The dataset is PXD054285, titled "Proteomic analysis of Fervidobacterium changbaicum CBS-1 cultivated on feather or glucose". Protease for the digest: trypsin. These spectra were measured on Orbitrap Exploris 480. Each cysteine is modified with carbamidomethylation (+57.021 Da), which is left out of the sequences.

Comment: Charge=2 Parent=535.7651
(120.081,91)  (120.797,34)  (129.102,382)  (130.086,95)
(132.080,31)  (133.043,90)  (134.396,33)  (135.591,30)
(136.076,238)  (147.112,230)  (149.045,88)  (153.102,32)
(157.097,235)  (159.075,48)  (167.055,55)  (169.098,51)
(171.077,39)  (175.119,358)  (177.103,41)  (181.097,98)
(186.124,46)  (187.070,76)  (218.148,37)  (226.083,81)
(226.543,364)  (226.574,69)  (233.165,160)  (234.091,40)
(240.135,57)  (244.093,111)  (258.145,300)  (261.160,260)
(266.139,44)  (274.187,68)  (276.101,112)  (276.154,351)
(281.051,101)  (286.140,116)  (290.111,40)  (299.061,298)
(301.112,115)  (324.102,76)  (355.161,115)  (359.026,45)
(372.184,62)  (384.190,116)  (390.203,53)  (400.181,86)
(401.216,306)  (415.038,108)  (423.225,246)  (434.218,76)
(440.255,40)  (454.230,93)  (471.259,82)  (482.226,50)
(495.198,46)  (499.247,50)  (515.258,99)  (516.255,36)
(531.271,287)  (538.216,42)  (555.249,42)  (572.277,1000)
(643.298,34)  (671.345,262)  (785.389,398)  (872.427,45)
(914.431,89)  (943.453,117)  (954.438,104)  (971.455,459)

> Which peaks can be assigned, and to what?
175.119 = y1, 401.216 = y3, 515.258 = y4, 572.277 = y5, 671.345 = y6, 785.389 = y7, 914.431 = y8, 971.455 = y9, 157.097 = b2, 286.140 = b3, 400.181 = b4, 499.247 = b5, 384.190 = y3-NH3, 555.249 = y5-NH3, 954.438 = y9-NH3, 482.226 = b5-NH3, 129.102 = a2, 258.145 = a3, 471.259 = a5, 159.075 = int GE-CO, 187.070 = int GE, 226.083 = int EN-H2O, 244.093 = int EN, 301.112 = int GEN

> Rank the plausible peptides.
VGENVGNPER (very high, 99%)